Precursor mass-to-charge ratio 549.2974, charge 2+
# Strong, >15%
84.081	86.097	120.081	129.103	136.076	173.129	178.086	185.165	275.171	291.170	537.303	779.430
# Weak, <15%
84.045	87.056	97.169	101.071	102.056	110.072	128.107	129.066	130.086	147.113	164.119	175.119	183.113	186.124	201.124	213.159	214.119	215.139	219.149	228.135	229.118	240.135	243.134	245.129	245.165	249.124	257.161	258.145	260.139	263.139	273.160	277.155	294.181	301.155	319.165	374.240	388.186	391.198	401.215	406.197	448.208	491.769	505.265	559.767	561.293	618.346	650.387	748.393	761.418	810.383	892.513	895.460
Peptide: (ac)-YIEIYVQK - 85%; alternatively anything else - 15%
Mods: acetylation on the N-terminus; Formula: C53H80N10O15; Calculated monoisotopic mass: 1096.5805 Da; Error: -0.2 ppm; Explained intensity: 75%; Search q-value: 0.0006; Organism: Drosophila melanogaster; Order taken from the database: none
Assigned peaks: 84.045 is immonium E-H2O | 84.081 is immonium K-NH3 | 86.097 is immonium L/I | 101.071 is immonium Q | 102.056 is immonium E | 129.103 is y1-H2O | 130.086 is y1-NH3 | 136.076 is immonium Y | 147.113 is y1 | 178.086 is a1 | 215.139 is internal-IE-CO | 228.135 is internal-VQ | 243.134 is internal-IE | 257.161 is y2-H2O | 258.145 is y2-NH3 | 263.139 is internal-YV | 275.171 is y2 | 277.155 is internal-IY | 291.170 is a2 | 301.155 is b2-H2O | 319.165 is b2 | 374.240 is y3 | 388.186 is internal-EIY-H2O | 391.198 is internal-YVQ | 406.197 is internal-EIY | 448.208 is b3 | 505.265 is internal-EIYV | 537.303 is y4 | 561.293 is b4 | 650.387 is y5 | 761.418 is y6-H2O | 779.430 is y6 | 892.513 is y7

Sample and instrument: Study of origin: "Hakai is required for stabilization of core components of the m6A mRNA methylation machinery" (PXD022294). The sample was taken from Drosophila melanogaster. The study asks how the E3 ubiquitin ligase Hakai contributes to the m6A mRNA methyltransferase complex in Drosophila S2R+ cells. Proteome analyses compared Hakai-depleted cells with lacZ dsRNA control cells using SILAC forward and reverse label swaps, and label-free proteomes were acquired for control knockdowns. The proteins underwent trypsin digestion. Mass spectrometer Q Exactive Plus, fragmentation HCD.